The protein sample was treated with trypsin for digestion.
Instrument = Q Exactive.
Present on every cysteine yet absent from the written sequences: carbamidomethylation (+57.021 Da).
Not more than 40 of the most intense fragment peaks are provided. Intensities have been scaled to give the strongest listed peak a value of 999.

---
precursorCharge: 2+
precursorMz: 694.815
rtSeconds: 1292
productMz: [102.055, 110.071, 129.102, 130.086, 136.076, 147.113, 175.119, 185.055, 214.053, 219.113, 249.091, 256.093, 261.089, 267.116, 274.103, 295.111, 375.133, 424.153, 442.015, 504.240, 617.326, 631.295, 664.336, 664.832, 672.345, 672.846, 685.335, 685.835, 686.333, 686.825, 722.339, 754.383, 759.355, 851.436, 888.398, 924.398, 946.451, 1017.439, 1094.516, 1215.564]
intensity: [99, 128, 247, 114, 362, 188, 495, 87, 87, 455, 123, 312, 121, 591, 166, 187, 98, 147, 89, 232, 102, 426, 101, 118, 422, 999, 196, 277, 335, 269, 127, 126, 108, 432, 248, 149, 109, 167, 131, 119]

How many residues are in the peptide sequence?
It has 11 residues.

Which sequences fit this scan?
YMENPHLNNEK, firm

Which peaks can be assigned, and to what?
y1 at 147.113 | y4 at 504.240 | y5 at 617.326 | y6 at 754.383 | y7 at 851.436 | y9 at 1094.516 | b2 at 295.111 | b3 at 424.153 | y1-H2O at 129.102 | y1-NH3 at 130.086 | a2 at 267.116 | internal MEN at 375.133 | E immonium at 102.055 | H immonium at 110.071 | Y immonium at 136.076

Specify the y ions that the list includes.
y1, y4, y5, y6, y7 and y9.

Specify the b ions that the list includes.
b2 and b3.

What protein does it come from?
Methyltransferase-like protein 27 (LOC115591624, A0A671UQD7), residues 205 to 215.